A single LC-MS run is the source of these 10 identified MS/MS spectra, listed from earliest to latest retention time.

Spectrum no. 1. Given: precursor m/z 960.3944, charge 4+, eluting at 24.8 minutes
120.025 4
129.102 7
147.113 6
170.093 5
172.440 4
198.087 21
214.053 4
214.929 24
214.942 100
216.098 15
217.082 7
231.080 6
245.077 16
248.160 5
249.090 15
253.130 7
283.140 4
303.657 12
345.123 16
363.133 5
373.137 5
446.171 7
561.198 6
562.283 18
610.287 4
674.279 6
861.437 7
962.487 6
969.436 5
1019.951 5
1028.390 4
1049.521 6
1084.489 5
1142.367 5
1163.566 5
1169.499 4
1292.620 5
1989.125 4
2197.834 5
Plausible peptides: {"GGTM[Oxidation]TDLDEQEDESM[Oxidation]ETTGKDEDENSTGNKGEQTK": 0.90}
Marked peaks:
- y1 +K, 147.113
- y2 +T, 248.160
- y4++ +EQ, 253.130
- y5 +G, 562.283
- y8 +GNK, 861.437
- y9 +T, 962.487
- y10 +S, 1049.521
- y11 +N, 1163.566
- y12 +E, 1292.620
- y18++, 969.436
- y19++ +T, 1019.951
- y20++ +E, 1084.489
- b3 +GGT, 216.098
- b4 +M[Oxidation], 363.133
- y1-H2O, 129.102
- b3-H2O, 198.087
- b4-H2O, 345.123
- b5-H2O, 446.171
- b6-H2O, 561.198
- b7-H2O, 674.279
- DEQ internal, 373.137

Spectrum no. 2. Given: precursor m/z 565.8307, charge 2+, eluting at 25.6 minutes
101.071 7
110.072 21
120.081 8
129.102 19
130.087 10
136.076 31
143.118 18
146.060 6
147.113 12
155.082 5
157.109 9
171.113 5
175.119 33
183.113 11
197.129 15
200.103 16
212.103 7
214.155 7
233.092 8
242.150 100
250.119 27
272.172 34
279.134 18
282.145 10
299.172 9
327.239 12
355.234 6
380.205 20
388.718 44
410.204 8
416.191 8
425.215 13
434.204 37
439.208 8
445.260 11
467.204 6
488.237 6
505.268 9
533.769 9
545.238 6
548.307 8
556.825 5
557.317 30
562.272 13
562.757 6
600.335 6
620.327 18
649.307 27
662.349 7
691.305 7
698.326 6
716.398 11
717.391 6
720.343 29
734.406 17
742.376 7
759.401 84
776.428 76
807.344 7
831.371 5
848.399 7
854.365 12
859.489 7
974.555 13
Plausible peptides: {"AGLLPNHRPR": 0.90}
Marked peaks:
- y1 +R, 175.119
- y2 +P, 272.172
- y6, 776.428
- y6++, 388.718
- y7++ +L, 445.260
- b3 +AGL, 242.150
- b4 +L, 355.234
- b8, 859.489
- y1-H2O, 157.109
- y4-NH3, 548.307
- y5-NH3, 662.349
- y6-NH3, 759.401
- y6-NH3++, 380.205
- a2, 101.071
- a3, 214.155
- a4, 327.239
- prec-H2O++, 556.825
- prec-NH3++, 557.317
- GL-CO internal, 143.118
- GL internal, 171.113
- PN internal, 212.103
- H immonium, 110.072

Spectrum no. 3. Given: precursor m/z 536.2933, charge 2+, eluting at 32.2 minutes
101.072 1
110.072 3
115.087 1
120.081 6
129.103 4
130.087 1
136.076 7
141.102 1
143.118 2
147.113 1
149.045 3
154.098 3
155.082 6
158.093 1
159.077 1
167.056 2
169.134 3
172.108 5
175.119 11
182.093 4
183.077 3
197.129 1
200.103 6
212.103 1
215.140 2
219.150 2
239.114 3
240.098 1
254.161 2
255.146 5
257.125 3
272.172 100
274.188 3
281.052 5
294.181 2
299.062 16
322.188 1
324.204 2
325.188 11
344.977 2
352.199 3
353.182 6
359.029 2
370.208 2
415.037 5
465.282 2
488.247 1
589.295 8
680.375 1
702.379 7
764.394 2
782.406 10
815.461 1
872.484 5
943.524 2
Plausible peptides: {"QAGLLTTDPR": 0.99}
Marked peaks:
- y1 +R, 175.119
- y2 +P, 272.172
- y4 +TD, 488.247
- y5 +T, 589.295
- y6 +L, 702.379
- y7 +L, 815.461
- y8 +G, 872.484
- y9 +A, 943.524
- b2 +QA, 200.103
- b3 +G, 257.125
- b4 +L, 370.208
- y1-NH3, 158.093
- y2-H2O, 254.161
- y2-NH3, 255.146
- b2-H2O, 182.093
- b2-NH3, 183.077
- b3-H2O, 239.114
- b3-NH3, 240.098
- b4-H2O, 352.199
- b4-NH3, 353.182
- b5-H2O, 465.282
- b8-H2O, 782.406
- a1, 101.072
- a2, 172.108
- LT-H2O internal, 197.129
- LT internal, 215.140

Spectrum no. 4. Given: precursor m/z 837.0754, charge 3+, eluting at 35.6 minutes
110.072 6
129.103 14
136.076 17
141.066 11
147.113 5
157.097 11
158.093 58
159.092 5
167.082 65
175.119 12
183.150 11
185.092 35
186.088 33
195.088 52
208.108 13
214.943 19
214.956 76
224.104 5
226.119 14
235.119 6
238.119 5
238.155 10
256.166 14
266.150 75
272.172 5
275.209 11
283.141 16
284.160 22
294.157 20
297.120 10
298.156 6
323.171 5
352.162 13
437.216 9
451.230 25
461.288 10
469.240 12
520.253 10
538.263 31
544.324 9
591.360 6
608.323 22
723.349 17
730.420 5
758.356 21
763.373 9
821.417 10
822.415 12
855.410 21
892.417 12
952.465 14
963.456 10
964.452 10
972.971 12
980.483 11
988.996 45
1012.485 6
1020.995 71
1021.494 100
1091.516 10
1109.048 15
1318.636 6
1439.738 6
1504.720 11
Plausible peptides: {"NAPSVPPQNTPQEAQQVDM[Oxidation]WKK": 0.90}
Marked peaks:
- y1 +K, 147.113
- y2 +K, 275.209
- y3 +W, 461.288
- y4 +M[Oxidation], 608.323
- y5 +D, 723.349
- y6 +V, 822.415
- y17++, 1020.995
- b2 +NA, 186.088
- b3 +P, 283.141
- b5 +SV, 469.240
- y1-H2O, 129.103
- y4-CH4SO, 544.324
- y12-CH4SO, 1439.738
- y16-H2O++, 963.456
- y17-CH4SO++, 988.996
- y17-NH3++, 1012.485
- b4-H2O, 352.162
- b5-H2O, 451.230
- a2, 158.093
- PSV-H2O internal, 266.150
- PSV internal, 284.160
- PPQ internal, 323.171
- PPQN internal, 437.216
- PPQNT internal, 538.263
- W immonium, 159.092
- y17++ 13C, 1021.494

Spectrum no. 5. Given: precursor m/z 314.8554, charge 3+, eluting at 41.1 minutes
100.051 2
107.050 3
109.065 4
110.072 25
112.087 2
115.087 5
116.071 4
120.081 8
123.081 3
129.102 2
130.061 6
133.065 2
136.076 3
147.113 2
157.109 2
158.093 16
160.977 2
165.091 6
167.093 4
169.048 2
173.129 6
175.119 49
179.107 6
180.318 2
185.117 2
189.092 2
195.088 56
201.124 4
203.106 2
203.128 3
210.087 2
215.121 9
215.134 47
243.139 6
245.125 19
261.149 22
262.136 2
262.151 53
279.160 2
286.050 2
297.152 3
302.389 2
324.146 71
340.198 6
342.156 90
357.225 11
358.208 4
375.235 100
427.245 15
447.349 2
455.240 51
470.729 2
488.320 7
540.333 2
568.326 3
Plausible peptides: {"HGFLILSR": 0.99}
Marked peaks:
- y1 +R, 175.119
- y2 +S, 262.151
- y3 +L, 375.235
- y4 +I, 488.320
- b2 +HG, 195.088
- b3 +F, 342.156
- b4 +L, 455.240
- b5 +I, 568.326
- y1-H2O, 157.109
- y1-NH3, 158.093
- y2-NH3, 245.125
- y3-H2O, 357.225
- y3-NH3, 358.208
- b3-H2O, 324.146
- a2, 167.093
- a4, 427.245
- a5, 540.333
- LS-CO internal, 173.129
- LS internal, 201.124
- H immonium, 110.072
- R-NH3 immonium, 112.087
- F immonium, 120.081

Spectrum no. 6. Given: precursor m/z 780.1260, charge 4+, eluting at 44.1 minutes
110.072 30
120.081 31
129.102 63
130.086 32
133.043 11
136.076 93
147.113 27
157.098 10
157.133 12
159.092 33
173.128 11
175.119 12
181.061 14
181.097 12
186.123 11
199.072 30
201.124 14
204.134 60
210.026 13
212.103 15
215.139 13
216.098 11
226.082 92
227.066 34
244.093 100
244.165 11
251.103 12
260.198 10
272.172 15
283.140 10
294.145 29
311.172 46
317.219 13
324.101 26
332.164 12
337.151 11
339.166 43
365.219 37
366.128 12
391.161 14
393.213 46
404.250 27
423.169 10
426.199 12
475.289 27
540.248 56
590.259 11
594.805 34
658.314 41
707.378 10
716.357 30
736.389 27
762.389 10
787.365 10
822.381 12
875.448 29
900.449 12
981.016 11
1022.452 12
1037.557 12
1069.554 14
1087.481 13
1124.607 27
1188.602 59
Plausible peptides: {"ENLSDYC[Carbamidomethyl]VLGQRPM[Oxidation]HLPNM[Oxidation]NQLASLGK": 0.90}
Marked peaks:
- y1 +K, 147.113
- y2 +G, 204.134
- y3 +L, 317.219
- y4 +S, 404.250
- y5 +A, 475.289
- y11, 1188.602
- y11++, 594.805
- b2 +EN, 244.093
- y1-H2O, 129.102
- y1-NH3, 130.086
- y2-H2O, 186.123
- y11-CH4SO, 1124.607
- b2-H2O, 226.082
- b2-NH3, 227.066
- b3-H2O, 339.166
- b4-H2O, 426.199
- a2, 216.098
- LS-CO internal, 173.128
- LS internal, 201.124
- PN internal, 212.103
- YC[Carbamidomethyl] internal, 324.101
- SDY internal, 366.128
- YC[Carbamidomethyl]V internal, 423.169
- H immonium, 110.072
- C(cam) immonium, 133.043
- Y immonium, 136.076

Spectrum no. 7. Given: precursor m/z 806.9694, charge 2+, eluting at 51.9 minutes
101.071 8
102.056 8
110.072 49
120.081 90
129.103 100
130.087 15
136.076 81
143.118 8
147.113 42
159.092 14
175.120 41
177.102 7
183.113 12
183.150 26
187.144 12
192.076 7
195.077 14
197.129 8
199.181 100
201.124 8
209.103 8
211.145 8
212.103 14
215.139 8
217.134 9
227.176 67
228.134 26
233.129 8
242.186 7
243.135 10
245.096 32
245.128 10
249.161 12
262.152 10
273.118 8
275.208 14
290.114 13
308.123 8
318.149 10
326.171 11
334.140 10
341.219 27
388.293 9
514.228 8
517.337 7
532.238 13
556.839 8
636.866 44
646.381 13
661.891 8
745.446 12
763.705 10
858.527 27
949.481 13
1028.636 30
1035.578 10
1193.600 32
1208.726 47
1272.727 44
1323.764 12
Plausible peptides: {"IINPM[Oxidation]GLLVEELKK": 0.99}
Marked peaks:
- y1 +K, 147.113
- y2 +K, 275.208
- y3 +L, 388.293
- y4 +E, 517.337
- y5 +E, 646.381
- y6 +V, 745.446
- y7 +L, 858.527
- y9 +GL, 1028.636
- y11 +PM[Oxidation], 1272.727
- y11++, 636.866
- b2 +II, 227.176
- b3 +N, 341.219
- y1-H2O, 129.103
- y1-NH3, 130.087
- y11-CH4SO, 1208.726
- a2, 199.181
- M[Oxidation]GL internal, 318.149
- E immonium, 102.056

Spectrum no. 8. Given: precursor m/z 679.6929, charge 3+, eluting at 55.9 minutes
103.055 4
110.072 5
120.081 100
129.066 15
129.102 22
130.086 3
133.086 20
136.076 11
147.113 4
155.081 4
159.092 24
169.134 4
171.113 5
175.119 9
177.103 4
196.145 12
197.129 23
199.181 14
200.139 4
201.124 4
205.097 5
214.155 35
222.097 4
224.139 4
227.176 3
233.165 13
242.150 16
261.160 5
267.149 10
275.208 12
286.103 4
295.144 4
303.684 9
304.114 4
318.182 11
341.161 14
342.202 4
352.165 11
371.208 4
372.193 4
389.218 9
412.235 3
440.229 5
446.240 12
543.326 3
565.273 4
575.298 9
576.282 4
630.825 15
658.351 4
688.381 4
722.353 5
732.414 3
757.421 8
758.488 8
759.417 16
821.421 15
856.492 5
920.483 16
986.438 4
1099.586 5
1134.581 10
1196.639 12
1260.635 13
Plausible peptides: {"QIFFGLAPGWVVNM[Oxidation]ADKK": 0.90}
Marked peaks:
- y1 +K, 147.113
- y2 +K, 275.208
- y6, 722.353
- y7 +V, 821.421
- y8 +V, 920.483
- y11 +PGW, 1260.635
- y11++, 630.825
- b2 +QI, 242.150
- b3 +F, 389.218
- y1-H2O, 129.102
- y1-NH3, 130.086
- y6-CH4SO, 658.351
- y7-CH4SO, 757.421
- y8-CH4SO, 856.492
- y10-CH4SO, 1099.586
- y11-CH4SO, 1196.639
- b2-H2O, 224.139
- b3-H2O, 371.208
- b3-NH3, 372.193
- b5-H2O, 575.298
- b5-NH3, 576.282
- b6-H2O, 688.381
- b7-H2O, 759.417
- a2, 214.155
- PG internal, 155.081
- GL internal, 171.113
- FG-CO internal, 177.103
- FG internal, 205.097
- IF-CO internal, 233.165
- IF internal, 261.160
- FF-CO internal, 267.149
- FF internal, 295.144
- FGL internal, 318.182
- PGW internal, 341.161
- FFG internal, 352.165
- PGWV internal, 440.229
- F immonium, 120.081
- W immonium, 159.092

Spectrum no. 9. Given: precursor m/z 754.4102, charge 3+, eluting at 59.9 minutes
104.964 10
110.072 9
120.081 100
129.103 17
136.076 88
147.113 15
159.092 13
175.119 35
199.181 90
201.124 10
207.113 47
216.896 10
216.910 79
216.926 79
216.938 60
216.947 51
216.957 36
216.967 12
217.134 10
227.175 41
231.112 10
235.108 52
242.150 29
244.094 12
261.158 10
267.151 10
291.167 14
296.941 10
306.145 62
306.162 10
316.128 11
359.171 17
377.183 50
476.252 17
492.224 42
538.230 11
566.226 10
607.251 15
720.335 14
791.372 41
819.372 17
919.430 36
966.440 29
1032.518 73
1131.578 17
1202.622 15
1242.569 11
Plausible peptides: {"LLLQRPGLQLYFSFYMGSK": 0.90}
Marked peaks:
- y1 +K, 147.113
- y3 +GS, 291.167
- y7, 819.372
- y8 +F, 966.440
- b2 +LL, 227.175
- y1-H2O, 129.103
- a2, 199.181
- F immonium, 120.081
- Y immonium, 136.076

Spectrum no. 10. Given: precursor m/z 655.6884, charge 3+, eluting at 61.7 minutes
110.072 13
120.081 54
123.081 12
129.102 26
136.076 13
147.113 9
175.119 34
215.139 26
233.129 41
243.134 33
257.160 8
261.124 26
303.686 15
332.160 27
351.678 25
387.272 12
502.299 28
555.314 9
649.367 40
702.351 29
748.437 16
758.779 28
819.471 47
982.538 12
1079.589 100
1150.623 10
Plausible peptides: {"IEVVNM[Oxidation]LAPYAVFDIVR": 0.99}
Marked peaks:
- y1 +R, 175.119
- y3 +IV, 387.272
- y4 +D, 502.299
- y5 +F, 649.367
- y6 +V, 748.437
- y7 +A, 819.471
- y8 +Y, 982.538
- y9 +P, 1079.589
- y10 +A, 1150.623
- b2 +IE, 243.134
- b5 +VVN, 555.314
- b6 +M[Oxidation], 702.351
- y2-NH3, 257.160
- a2, 215.139
- PY-CO internal, 233.129
- PY internal, 261.124
- APY internal, 332.160
- F immonium, 120.081
- Y immonium, 136.076

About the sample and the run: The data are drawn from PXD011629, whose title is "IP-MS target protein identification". Monoclonal antibodies were used to immunoprecipitate their target proteins from cell culture extracts, maize or zebrafish tissue lysates. The specific bands, identified by comparison with a negative antibody control on SDS-PAGE and Western blot, were excised and analysed by LC-MS/MS to identify the antigen. enzyme=trypsin. MS/MS fragmentation: HCD.